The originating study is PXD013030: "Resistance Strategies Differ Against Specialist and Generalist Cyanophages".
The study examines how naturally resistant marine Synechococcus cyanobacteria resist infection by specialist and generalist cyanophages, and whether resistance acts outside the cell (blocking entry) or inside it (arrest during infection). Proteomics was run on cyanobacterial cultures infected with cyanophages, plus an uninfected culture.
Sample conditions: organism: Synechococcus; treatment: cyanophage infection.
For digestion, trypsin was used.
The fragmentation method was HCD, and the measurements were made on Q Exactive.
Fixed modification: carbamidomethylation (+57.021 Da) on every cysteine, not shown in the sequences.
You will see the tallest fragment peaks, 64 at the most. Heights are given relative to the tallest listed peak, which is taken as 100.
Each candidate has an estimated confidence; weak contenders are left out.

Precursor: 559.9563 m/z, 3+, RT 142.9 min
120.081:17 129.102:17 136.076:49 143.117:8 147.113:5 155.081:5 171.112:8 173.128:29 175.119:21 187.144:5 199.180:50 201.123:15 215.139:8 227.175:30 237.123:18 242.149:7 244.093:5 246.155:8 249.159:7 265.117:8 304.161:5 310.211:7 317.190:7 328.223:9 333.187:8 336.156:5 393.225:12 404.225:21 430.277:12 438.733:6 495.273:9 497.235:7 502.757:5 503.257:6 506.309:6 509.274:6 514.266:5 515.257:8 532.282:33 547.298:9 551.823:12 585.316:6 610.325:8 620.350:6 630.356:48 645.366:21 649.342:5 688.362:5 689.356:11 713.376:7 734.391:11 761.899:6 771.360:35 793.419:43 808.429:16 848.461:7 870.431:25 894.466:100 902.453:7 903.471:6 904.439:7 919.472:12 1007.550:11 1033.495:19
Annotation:
* 175.12 = y1 +R
* 333.19 = y3 +TG
* 404.23 = y4 +A
* 532.28 = y5 +Q
* 645.37 = y6 +L
* 808.43 = y7 +Y
* 771.36 = b7
* 870.43 = b8 +V
* 1033.50 = b9 +Y
* 515.26 = y5-NH3
* 502.76 = y9-H2O++
* 503.26 = y9-NH3++
* 136.08 = Y immonium
Best hit: SRPSLDDVYLQATGR (99%)
Chemical formula: C71H116N22O25; Cleavages seen: 7 of 14; Specificity: one end was not made by the enzyme